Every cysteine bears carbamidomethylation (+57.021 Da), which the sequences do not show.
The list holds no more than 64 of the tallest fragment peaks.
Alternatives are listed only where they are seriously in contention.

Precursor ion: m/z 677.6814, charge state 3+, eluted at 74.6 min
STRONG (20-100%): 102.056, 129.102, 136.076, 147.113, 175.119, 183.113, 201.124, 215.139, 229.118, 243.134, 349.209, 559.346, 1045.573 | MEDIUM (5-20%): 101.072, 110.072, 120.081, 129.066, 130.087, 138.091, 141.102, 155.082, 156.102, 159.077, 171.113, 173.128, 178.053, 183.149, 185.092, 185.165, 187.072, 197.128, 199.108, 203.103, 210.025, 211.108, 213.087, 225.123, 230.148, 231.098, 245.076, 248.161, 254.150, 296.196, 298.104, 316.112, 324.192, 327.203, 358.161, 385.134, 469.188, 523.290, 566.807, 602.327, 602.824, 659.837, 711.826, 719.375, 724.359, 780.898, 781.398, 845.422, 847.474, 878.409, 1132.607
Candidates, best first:
* EVIEIEDASPTKCPITTK | 99%
Modifications: only the fixed ones
Chemical formula: C87H147N21O32S
Calculated monoisotopic mass: 2030.0242 Da
Error: -0.9 ppm
Intensity explained: 73%
From protein: Transcriptional regulator ATRX (ATRX, P46100)
Residues: 1519-1536
Taxon: Homo sapiens
Observed mass: 2030.022 Da
Residues the ladder does not order: E1-V2, P10-T11, P14-I15
Annotation:
- a1, 102.056
- y1-H2O, 129.102
- y1-NH3, 130.087
- y1, 147.113
- int(AS), 159.077
- int(PT-CO), 171.113
- int(SP), 185.092
- int(DA), 187.072
- int(IT-H2O), 197.128
- int(PT), 199.108
- a2, 201.124
- int(TT), 203.103
- b2-H2O, 211.108
- int(IT), 215.139
- int(IE-H2O), 225.123
- b2, 229.118
- y2-H2O, 230.148
- int(IE), 243.134
- int(ED), 245.076
- y2, 248.161
- int(EDA-H2O), 298.104
- int(EDA), 316.112
- b3-H2O, 324.192
- int(PTK), 327.203
- y3, 349.209
- int(IED), 358.161
- y9(2+), 523.290
- y5, 559.346
- y10(2+), 566.807
- y11(2+), 602.327
- y11(2+)+i, 602.824
- y12(2+), 659.837
- y6, 719.375
- y13(2+), 724.359
- y14(2+), 780.898
- y14(2+)+i, 781.398
- y15(2+), 845.422
- y7, 847.474
- y9, 1045.573
- y10, 1132.607

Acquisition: The sample analysed here came from Homo sapiens. The sample: material: peripheral blood mononuclear cells; treatment: untreated control; extract: nuclear proteins; method: Q Exactive LC-MS/MS. Proteolysis: trypsin. The peptide ions were fragmented by HCD.